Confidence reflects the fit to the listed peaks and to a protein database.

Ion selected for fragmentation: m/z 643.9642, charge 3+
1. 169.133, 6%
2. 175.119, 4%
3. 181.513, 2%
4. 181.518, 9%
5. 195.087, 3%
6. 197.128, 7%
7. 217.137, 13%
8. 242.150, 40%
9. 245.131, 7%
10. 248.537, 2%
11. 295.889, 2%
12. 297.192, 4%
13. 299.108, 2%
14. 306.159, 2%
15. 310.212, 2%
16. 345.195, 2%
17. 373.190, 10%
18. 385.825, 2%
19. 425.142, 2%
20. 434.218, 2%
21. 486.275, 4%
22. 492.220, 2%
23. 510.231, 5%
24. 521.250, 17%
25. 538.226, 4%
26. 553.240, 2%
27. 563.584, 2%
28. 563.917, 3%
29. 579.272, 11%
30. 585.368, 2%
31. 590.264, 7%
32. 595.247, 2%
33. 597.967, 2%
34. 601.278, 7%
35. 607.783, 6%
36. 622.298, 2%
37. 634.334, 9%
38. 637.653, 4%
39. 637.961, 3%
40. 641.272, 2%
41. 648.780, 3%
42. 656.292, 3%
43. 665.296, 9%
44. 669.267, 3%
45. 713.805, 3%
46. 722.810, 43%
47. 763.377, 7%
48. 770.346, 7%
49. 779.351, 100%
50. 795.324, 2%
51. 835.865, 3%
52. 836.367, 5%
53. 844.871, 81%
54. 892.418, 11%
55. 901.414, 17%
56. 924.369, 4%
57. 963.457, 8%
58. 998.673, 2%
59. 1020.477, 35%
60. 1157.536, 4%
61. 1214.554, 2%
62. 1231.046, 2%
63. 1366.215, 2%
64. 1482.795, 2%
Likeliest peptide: GALMLDDGHGAEELSQMR
Confidence: very strong, 99%
Modifications: none
Chemical formula: C78H128N24O29S2
Mass error: -0.7 ppm
Bond coverage: 16 of 17
Measured neutral mass: 1928.871 Da
Order not fixed by the main ion series: G1-A2
Peak assignments:
1. 169.133, 6% n/a
2. 175.119, 4% y1
3. 181.513, 2% n/a
4. 181.518, 9% n/a
5. 195.087, 3% GH internal
6. 197.128, 7% n/a
7. 217.137, 13% LM-CO internal
8. 242.150, 40% b3
9. 245.131, 7% LM internal
10. 248.537, 2% n/a
11. 295.889, 2% n/a
12. 297.192, 4% n/a
13. 299.108, 2% n/a
14. 306.159, 2% y2
15. 310.212, 2% n/a
16. 345.195, 2% a4
17. 373.190, 10% b4
18. 385.825, 2% n/a
19. 425.142, 2% DDGH internal
20. 434.218, 2% y3
21. 486.275, 4% b5
22. 492.220, 2% n/a
23. 510.231, 5% n/a
24. 521.250, 17% y4
25. 538.226, 4% n/a
26. 553.240, 2% n/a
27. 563.584, 2% y15+++
28. 563.917, 3% y15+++ M+1
29. 579.272, 11% y10++
30. 585.368, 2% n/a
31. 590.264, 7% n/a
32. 595.247, 2% n/a
33. 597.967, 2% n/a
34. 601.278, 7% y16+++
35. 607.783, 6% y11++
36. 622.298, 2% n/a
37. 634.334, 9% y5
38. 637.653, 4% n/a
39. 637.961, 3% prec-H2O+++
40. 641.272, 2% n/a
41. 648.780, 3% b13++
42. 656.292, 3% y12-H2O++
43. 665.296, 9% y12++
44. 669.267, 3% n/a
45. 713.805, 3% y13-H2O++
46. 722.810, 43% y13++
47. 763.377, 7% y6
48. 770.346, 7% y14-H2O++
49. 779.351, 100% y14++
50. 795.324, 2% n/a
51. 835.865, 3% y15-H2O++
52. 836.367, 5% y15-NH3++
53. 844.871, 81% y15++
54. 892.418, 11% y7
55. 901.414, 17% y16++
56. 924.369, 4% n/a
57. 963.457, 8% y8
58. 998.673, 2% n/a
59. 1020.477, 35% y9
60. 1157.536, 4% y10
61. 1214.554, 2% y11
62. 1231.046, 2% n/a
63. 1366.215, 2% n/a
64. 1482.795, 2% n/a

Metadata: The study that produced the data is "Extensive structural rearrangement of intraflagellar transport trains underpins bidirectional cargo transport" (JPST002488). The biological source of the sample is Chlamydomonas reinhardtii. Sample details: strain: CC-4422 (dhc1b-3, mt+); genotype: dhc1b-3 temperature-sensitive dynein-2 heavy chain mutant; material: cilia; treatment: 34 °C for 10 hours, in situ DSSO cross-linking; medium: Tris-acetate-phosphate (TAP); extract: DSSO cross-linked peptides, size exclusion chromatography fraction; fraction: SEC C4. Proteins were subjected to digestion with trypsin. Spectrometer: Orbitrap Eclipse.